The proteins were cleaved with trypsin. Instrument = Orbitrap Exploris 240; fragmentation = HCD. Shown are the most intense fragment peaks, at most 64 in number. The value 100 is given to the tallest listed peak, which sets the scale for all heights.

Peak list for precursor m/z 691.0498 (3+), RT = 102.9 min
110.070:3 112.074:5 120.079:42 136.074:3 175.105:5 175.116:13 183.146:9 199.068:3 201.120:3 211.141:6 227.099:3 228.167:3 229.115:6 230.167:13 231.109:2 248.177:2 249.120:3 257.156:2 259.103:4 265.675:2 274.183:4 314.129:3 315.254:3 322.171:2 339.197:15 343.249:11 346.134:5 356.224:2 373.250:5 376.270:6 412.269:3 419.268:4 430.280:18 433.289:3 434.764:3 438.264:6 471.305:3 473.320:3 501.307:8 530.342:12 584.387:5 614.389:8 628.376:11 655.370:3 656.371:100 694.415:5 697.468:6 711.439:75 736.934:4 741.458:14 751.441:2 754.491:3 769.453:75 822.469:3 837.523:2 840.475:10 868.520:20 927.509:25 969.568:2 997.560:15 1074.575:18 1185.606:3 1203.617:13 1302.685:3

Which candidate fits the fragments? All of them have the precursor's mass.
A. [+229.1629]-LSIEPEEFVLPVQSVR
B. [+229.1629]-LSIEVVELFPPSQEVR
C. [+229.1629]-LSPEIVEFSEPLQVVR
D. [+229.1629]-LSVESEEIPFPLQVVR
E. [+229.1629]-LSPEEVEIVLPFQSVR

Candidate C. Matched b and y ions per candidate: 6 for A, 4 for B, 17 for C, 9 for D and 5 for E.

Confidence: 99%
Identified fragments:
  656.37 b4
  769.45 b5
  711.44 y6
  120.08 Imm-F
  927.51 y8
  868.52 b6
  1074.58 y9
  430.28 b2
  997.56 b7
  339.20 internal PLQ
  741.46 a5
  230.17 intact tag
  1203.62 y10
  175.12 y1
  343.25 b1
  628.38 a4
  840.48 y7
  183.15 internal PL-CO
  501.31 y4
  614.39 y5
  229.12 internal VE
  438.26 internal PLQV
  211.14 internal PL
  694.42 y6-NH3
  373.25 y3
  274.18 y2
  1185.61 y10-H2O
  314.13 internal SPE
  201.12 internal VE-CO
  822.47 y7-H2O
  227.10 internal PE
  315.25 a1
  1302.69 y11
  412.27 b2-H2O
  969.57 a7
  751.44 b5-H2O
  356.22 y6(2+)
  257.16 y2-NH3